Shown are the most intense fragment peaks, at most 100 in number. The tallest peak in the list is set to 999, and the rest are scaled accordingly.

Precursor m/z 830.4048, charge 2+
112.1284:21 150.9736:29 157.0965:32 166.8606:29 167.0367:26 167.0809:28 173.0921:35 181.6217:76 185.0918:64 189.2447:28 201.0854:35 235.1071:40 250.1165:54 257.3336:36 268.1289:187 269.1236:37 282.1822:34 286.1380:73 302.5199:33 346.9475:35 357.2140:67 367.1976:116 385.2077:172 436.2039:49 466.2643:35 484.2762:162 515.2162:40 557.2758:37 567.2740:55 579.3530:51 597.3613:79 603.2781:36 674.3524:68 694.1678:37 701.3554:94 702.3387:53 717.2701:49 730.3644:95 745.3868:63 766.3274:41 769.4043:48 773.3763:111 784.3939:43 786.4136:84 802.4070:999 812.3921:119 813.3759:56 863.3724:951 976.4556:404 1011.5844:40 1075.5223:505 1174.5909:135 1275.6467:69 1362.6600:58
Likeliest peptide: AEPSTVVLPSNESSDK
Confidence in the match: very high, 99%
Runners-up: none
PTMs: none; Formula: C69H114N18O29; Monoisotopic mass: 1658.7999 Da; Error: -2.9 ppm; Intensity explained: 54%; Bond coverage: 9 of 15; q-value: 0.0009; Precursor neutral mass: 1658.795 Da
Explained peaks: 436.2039 = y4, 766.3274 = y7, 863.3724 = y8, 976.4556 = y9, 1075.5223 = y10, 1174.5909 = y11, 1275.6467 = y12, 1362.6600 = y13, 730.3644 = y14^2, 201.0854 = b2, 567.2740 = b6-H2O, 173.0921 = a2, 157.0965 = internal PS-CO, 167.0809 = internal PS-H2O, 185.0918 = internal PS, 268.1289 = internal PST-H2O, 286.1380 = internal PST, 385.2077 = internal PSTV, 484.2762 = internal PSTVV, 597.3613 = internal PSTVVL

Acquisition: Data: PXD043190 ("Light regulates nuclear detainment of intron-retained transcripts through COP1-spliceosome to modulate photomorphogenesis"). The analysed material came from Arabidopsis thaliana. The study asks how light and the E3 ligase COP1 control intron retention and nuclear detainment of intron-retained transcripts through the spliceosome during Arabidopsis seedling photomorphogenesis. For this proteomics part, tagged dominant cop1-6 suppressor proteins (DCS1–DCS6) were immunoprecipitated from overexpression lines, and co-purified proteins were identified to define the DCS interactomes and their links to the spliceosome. Sample details: genotype: DCS1 overexpression (YFP tag); treatment: immunoprecipitation bait DCS1 (YFP tag). The digesting enzyme was trypsin. Acquisition details: instrument Orbitrap Fusion, fragmentation HCD.